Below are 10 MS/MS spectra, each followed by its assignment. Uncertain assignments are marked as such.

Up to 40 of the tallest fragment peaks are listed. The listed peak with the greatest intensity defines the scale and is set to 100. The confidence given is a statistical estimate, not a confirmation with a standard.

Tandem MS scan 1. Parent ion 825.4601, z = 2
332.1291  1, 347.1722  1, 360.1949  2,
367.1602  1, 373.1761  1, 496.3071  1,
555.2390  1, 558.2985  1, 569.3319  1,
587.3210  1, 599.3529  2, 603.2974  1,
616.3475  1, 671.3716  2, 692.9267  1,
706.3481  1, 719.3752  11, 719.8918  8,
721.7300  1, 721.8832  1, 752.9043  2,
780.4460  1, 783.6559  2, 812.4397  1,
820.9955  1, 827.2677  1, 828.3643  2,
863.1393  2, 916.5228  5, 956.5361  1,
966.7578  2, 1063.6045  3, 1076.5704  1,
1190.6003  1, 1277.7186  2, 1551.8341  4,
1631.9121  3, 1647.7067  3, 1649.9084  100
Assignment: VLC[Carbamidomethyl]K[hydroxyisobutyryl]FSLFTAIHK, 40%
Explained peaks:
y5 569.33
b4 587.32
y11++ 719.38
y8 916.52
y9 1063.60
y10 1277.72
prec 1649.91

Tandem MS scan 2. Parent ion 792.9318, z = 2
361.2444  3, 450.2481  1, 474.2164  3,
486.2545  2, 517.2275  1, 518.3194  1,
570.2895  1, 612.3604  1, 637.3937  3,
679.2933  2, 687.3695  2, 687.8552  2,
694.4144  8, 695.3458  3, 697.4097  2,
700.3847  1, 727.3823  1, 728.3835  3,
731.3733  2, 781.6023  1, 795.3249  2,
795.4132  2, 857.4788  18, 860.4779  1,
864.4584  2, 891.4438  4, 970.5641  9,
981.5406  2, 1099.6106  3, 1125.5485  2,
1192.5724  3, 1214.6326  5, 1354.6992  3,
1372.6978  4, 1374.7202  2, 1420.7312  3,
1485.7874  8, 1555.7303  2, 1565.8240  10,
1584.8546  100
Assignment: VLGTDELYGYLK[hydroxyisobutyryl]K, 85%
Theoretical neutral mass: 1583.8447 Da
Explained intensity: 78%
Backbone bonds with an ion: 9 of 12
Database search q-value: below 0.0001
Explained peaks:
y2 361.24
b5 486.25
y4 637.39
y5 694.41
a7 700.38
b7 728.38
y6 857.48
b8 891.44
y7 970.56
y8 1099.61
y9 1214.63
y11-H2O 1354.70
y11 1372.70
b12-H2O 1420.73
y12 1485.79
prec 1584.85

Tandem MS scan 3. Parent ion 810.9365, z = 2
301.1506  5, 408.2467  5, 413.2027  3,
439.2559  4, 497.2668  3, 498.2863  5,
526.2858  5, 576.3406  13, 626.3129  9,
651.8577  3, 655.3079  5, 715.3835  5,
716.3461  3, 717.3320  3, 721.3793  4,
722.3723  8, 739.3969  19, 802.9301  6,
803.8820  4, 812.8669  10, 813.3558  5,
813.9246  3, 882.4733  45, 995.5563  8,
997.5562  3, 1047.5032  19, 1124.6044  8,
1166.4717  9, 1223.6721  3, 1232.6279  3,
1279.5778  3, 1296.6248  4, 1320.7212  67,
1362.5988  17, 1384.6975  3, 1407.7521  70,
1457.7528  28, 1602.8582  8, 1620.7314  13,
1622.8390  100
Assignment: NVSPVELPFGGYK[hydroxyisobutyryl]K, 30% / NVSPVELPFGGYKK[hydroxyisobutyryl], 10%
The peaks do not settle the modification site.
Explained peaks (top candidate):
b3 301.15
internal-SPVE 413.20
internal-PVEL 439.26
b5 497.27
y8++ 498.29
b6 626.31
y11-H2O++ 651.86
b7-H2O 721.38
b7-NH3 722.37
b7 739.40
y7 882.47
y8 995.56
y9 1124.60
y10 1223.67
y11 1320.72
y12 1407.75
b13-NH3 1457.75

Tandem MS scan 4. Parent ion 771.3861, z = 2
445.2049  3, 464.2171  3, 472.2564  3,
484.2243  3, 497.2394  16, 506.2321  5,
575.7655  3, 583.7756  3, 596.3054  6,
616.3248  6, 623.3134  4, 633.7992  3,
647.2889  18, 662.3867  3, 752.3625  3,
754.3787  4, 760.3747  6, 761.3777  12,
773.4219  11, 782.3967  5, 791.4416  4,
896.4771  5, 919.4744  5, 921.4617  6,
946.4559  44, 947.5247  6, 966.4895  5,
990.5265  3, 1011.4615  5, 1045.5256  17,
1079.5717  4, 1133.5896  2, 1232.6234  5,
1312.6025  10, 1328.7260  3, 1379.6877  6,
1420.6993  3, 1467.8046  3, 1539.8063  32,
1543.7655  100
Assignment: YFK[Carboxymethyl]VWLYHDGR, 75%
Explained peaks:
internal-K[Carboxymethyl]VW 472.26
y4 484.22
b3 497.24
b4 596.31
y9++ 616.32
y5 647.29
y6 760.37
b5 782.40
y7 946.46
y8 1045.53

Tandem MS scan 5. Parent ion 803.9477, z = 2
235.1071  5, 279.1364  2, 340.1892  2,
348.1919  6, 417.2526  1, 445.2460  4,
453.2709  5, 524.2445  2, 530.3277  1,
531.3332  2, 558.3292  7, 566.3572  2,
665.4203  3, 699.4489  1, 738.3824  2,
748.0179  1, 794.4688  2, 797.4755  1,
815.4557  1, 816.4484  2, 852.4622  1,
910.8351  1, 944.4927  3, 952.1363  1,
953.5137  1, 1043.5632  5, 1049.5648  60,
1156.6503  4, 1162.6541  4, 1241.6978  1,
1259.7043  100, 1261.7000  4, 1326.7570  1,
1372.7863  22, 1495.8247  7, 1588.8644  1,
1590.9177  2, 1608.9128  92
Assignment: SFLPLPTIK[hydroxyisobutyryl]DAYR, 90%
Theoretical neutral mass: 1605.8766 Da
Explained intensity: 59%
Backbone bonds with an ion: 6 of 12
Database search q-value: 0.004
Explained peaks:
b2 235.11
b3 348.19
a4 417.25
b4 445.25
y4 524.24
b5 558.33
y5 738.38
y8 1049.56
y9 1162.65
y10-H2O 1241.70
y10 1259.70
y11 1372.79

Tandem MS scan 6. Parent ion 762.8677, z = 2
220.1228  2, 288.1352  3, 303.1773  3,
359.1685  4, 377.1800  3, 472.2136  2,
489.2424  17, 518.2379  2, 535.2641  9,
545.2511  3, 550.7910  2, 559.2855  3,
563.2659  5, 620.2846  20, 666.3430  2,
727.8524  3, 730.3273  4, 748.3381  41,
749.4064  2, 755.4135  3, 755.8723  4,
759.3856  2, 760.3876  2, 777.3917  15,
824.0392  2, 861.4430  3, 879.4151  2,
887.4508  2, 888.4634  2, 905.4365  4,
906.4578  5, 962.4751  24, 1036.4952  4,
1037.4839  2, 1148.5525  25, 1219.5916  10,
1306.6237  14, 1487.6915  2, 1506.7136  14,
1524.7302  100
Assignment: AFSAWK[hydroxyisobutyryl]QMGEQR, 90%
Theoretical neutral mass: 1523.7191 Da
Explained intensity: 84%
Backbone bonds with an ion: 8 of 11
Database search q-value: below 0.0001
Explained peaks:
b3-H2O 288.14
y2 303.18
b4-H2O 359.17
b4 377.18
y4-NH3 472.21
y4 489.24
a5 535.26
b5-H2O 545.25
internal-SAWK[hydroxyisobutyryl] 559.29
b5 563.27
y5 620.28
y6-H2O 730.33
y6 748.34
b6-H2O 759.39
b6 777.39
b7-H2O 887.45
y7 962.48
b8 1036.50
y8 1148.55
y9 1219.59
y10 1306.62
prec 1524.73

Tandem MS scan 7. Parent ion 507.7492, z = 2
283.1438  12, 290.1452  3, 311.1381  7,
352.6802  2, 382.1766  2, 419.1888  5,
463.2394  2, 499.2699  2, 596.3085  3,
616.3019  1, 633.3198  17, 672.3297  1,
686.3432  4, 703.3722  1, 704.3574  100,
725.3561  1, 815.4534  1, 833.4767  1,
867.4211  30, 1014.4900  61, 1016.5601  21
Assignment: FYAK[hydroxyisobutyryl]DER, 90%
Theoretical neutral mass: 1013.4818 Da
Explained intensity: 88%
Backbone bonds with an ion: 4 of 6
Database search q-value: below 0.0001
Explained peaks:
a2 283.14
b4-NH3++ 290.15
b2 311.14
y5++ 352.68
b3 382.18
y3 419.19
b4 596.31
y4 633.32
y5-H2O 686.34
y5 704.36
y6 867.42
prec 1014.49

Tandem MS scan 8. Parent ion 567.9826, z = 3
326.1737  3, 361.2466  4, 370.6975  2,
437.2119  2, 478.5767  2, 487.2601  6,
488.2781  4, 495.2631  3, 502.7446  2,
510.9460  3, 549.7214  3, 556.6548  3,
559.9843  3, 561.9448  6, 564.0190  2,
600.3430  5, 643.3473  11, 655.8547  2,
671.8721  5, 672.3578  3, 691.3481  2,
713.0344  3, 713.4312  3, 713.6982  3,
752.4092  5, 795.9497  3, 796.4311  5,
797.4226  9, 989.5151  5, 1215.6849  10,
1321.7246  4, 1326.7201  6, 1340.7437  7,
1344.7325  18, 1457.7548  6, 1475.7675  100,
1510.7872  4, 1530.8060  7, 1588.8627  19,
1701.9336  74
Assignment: LLMEIIPEHHQK[hydroxyisobutyryl]K, 85%
Theoretical neutral mass: 1700.9284 Da
Explained intensity: 70%
Backbone bonds with an ion: 7 of 12
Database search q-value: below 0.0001
Explained peaks:
y2 361.25
b4 487.26
y7++ 495.26
b5 600.34
b6 713.43
y7 989.52
y9 1215.68
y10-H2O 1326.72
y10 1344.73
y11-H2O 1457.75
y11 1475.77
y12 1588.86
prec 1701.93

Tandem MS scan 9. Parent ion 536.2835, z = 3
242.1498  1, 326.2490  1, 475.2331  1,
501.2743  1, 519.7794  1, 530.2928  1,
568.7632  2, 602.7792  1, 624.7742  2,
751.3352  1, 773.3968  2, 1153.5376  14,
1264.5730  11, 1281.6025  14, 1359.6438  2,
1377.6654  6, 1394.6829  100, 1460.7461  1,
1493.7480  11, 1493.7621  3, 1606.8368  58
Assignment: LVLQN[Deamidated]GAHEVFNHK, 85%
Theoretical neutral mass: 1605.8263 Da
Explained intensity: 94%
Backbone bonds with an ion: 6 of 13
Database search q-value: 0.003
Explained peaks:
internal-LQ 242.15
b3 326.25
y10-NH3++ 568.76
y6 773.40
y10 1153.54
y11-NH3 1264.57
y11 1281.60
y12-NH3 1377.67
y12 1394.68
b13 1460.75
y13 1493.75
prec 1606.84

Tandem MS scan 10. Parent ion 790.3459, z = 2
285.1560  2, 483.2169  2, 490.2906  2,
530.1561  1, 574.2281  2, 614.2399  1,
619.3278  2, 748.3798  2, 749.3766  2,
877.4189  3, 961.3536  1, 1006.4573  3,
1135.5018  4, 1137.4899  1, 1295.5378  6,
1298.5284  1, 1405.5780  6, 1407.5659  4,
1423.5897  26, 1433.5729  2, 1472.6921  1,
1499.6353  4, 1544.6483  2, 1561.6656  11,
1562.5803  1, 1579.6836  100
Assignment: GVQC[Carbamidomethyl]EEEEEEK[hydroxyisobutyryl]K, 90%
Theoretical neutral mass: 1578.6719 Da
Explained intensity: 83%
Backbone bonds with an ion: 9 of 11
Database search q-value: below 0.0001
Explained peaks:
b3 285.16
y3 490.29
b5 574.23
y4 619.33
y5 748.38
y6 877.42
b8 961.35
y7 1006.46
y8 1135.50
y9 1295.54
y10-H2O 1405.58
y10 1423.59
b11 1433.57
prec 1579.68

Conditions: Organism: Mus musculus. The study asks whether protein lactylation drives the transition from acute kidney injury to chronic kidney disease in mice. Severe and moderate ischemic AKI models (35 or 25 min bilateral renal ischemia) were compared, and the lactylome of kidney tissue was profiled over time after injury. Enzyme: trypsin. The instrument used was timsTOF Pro. Charge deconvolution was applied to those fragments whose charge was readable.